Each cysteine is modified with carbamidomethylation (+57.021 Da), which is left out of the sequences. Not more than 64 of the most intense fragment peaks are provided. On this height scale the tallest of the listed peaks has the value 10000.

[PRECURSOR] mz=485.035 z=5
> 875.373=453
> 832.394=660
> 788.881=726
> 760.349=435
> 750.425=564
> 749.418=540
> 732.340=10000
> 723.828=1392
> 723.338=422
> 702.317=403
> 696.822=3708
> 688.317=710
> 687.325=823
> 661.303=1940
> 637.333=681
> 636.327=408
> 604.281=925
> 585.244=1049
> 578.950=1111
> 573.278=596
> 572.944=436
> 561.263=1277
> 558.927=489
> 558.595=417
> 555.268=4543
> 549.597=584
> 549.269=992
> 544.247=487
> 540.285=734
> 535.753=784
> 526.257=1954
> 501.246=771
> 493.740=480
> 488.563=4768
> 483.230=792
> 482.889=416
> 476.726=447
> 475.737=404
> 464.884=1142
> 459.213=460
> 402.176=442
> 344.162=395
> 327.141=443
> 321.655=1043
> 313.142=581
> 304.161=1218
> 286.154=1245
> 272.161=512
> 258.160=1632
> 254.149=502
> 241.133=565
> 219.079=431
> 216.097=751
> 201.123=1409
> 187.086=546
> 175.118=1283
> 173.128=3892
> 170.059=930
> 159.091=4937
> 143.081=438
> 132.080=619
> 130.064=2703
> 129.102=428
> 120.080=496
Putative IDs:
#1 WVSQWASLAANHTRHDQEER (high)
Mods: none | Theoretical neutral mass: 2420.1370 Da | Bond coverage: 13 of 19 | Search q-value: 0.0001 | Observed mass: 2420.139 Da
Peak identities: 143.081 = AA internal, 159.091 = imm. W, 173.128 = SL-CO internal, 175.118 = y(1), 201.123 = SL internal, 216.097 = SQ internal, 254.149 = ASL-H2O internal, 258.160 = a(2), 272.161 = ASL internal, 286.154 = b(2), 304.161 = y(2), 402.176 = SQW internal, 464.884 = y(11)+++, 483.230 = b(4)-H2O, 488.563 = y(12)+++, 501.246 = b(4), 526.257 = y(13)+++, 535.753 = y(8)++, 555.268 = y(14)+++, 561.263 = y(4), 578.950 = y(15)+++, 604.281 = y(9)++, 661.303 = y(10)++, 687.325 = b(5), 696.822 = y(11)++, 723.338 = y(12)-H2O++, 723.828 = y(12)-NH3++, 732.340 = y(12)++, 788.881 = y(13)++, 832.394 = y(14)++

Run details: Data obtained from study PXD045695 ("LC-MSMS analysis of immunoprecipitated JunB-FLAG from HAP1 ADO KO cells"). Sample source (organism): Homo sapiens. The study asks whether N-terminal cysteine proteins are acetylated by NatA or oxidised by the oxygen-sensing enzyme ADO. Here, FLAG-tagged JunB was immunoprecipitated from ADO knockout HAP1 cells treated with control siRNA or siRNA against NAA10 or NAA20, with two biological replicates each. The JunB N-terminal acetylation status was then determined by LC-MS/MS. Conditions of this sample: strain: HAP1; material: cells; genotype: ADO knockout, transfected with JUNB-FLAG plasmid; health: chronic myelogenous leukemia derived cell line; treatment: non-targeting control siRNA; dose: 25 nM siRNA; medium: IMDM; extract: JUNB-FLAG immunoprecipitation (Flag-Trap), Arg-C digest. The peptide ions were fragmented by HCD; the mass spectrometer was Orbitrap Eclipse.